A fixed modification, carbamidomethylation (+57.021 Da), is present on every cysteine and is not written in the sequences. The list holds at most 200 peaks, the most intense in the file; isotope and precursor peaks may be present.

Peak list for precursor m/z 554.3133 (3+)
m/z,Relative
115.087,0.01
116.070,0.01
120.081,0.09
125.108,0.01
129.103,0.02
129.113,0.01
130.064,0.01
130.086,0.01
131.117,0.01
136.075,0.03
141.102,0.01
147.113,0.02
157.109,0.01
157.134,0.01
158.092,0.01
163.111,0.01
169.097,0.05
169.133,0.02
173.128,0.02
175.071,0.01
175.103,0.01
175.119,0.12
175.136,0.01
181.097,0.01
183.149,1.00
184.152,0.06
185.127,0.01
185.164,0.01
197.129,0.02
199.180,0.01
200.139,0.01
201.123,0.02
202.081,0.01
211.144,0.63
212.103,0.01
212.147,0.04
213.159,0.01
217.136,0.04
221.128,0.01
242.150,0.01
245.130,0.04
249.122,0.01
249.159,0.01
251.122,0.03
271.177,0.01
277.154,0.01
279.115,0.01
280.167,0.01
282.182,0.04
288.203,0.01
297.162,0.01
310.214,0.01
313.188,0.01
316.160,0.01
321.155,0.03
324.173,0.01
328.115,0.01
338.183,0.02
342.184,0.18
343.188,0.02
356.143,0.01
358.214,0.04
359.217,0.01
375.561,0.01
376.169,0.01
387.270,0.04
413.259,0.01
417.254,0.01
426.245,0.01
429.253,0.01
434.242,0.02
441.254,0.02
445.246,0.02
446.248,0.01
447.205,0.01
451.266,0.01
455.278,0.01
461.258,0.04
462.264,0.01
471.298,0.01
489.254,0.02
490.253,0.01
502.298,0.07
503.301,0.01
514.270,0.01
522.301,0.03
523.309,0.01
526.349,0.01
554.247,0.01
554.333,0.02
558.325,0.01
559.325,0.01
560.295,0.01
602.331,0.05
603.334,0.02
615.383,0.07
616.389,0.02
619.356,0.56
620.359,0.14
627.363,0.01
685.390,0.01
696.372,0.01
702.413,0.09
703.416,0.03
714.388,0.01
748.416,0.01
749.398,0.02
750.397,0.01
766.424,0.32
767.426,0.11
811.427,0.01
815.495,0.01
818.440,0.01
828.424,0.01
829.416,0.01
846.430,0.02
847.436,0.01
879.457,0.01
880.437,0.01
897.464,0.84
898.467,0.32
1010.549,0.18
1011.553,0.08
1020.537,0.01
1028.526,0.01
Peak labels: {"175.119": "y1", "338.183": "y2", "451.266": "y3", "522.301": "y4", "619.356": "y5", "766.424": "y6", "897.464": "y7", "1010.549": "y8", "342.184": "b3", "441.254": "b4", "157.109": "y1-H2O", "321.155": "y2-NH3", "434.242": "y3-NH3", "602.331": "y5-NH3", "749.398": "y6-NH3", "880.437": "y7-NH3", "158.092": "a2", "413.259": "a4", "141.102": "int(PA-CO)", "157.134": "int(AL-CO)", "169.097": "int(PA)", "183.149": "int(LP-CO)", "185.127": "int(AL)", "185.164": "int(VL-CO)", "211.144": "int(LP)", "213.159": "int(VL)", "217.136": "int(IM-CO)", "245.130": "int(IM)", "249.159": "int(LY-CO)", "251.122": "int(MF-CO)", "277.154": "int(LY)", "279.115": "int(MF)", "282.182": "int(PAL)", "310.214": "int(VLP)", "376.169": "int(MFP)", "429.253": "int(FPAL)", "445.246": "int(PALY)", "447.205": "int(MFPA)", "489.254": "int(PIMF)", "120.081": "F immonium", "129.113": "R immonium", "136.075": "Y immonium", "184.152": "int(LP-CO) iso1", "212.147": "int(LP) iso1", "343.188": "b3 iso1", "446.248": "int(PALY) iso1", "490.253": "int(PIMF) iso1", "523.309": "y4 iso1", "603.334": "y5-NH3 iso1", "620.359": "y5 iso1", "750.397": "y6-NH3 iso1", "767.426": "y6 iso1", "898.467": "y7 iso1", "1011.553": "y8 iso1"}
Proposed sequence: [Carbamyl]-AARVLPIMFPALYR, probability 90%
Chemical formula: C78H125N21O17S | Calculated mass: 1659.9283 Da | Error: -6.2 ppm | Cleavages seen: 10 of 13 | Protein match: Serine/threonine-protein phosphatase 2A 56 kDa regulatory subunit delta isoform (PPP2R5D, Q14738) | Protein's organism: Homo sapiens

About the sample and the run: Sample: Homo sapiens. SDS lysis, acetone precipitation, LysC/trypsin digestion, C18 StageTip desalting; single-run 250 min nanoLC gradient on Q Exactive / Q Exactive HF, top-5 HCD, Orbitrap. Sample details: material: cell line; strain: OVSAHO. Fragmentation = HCD.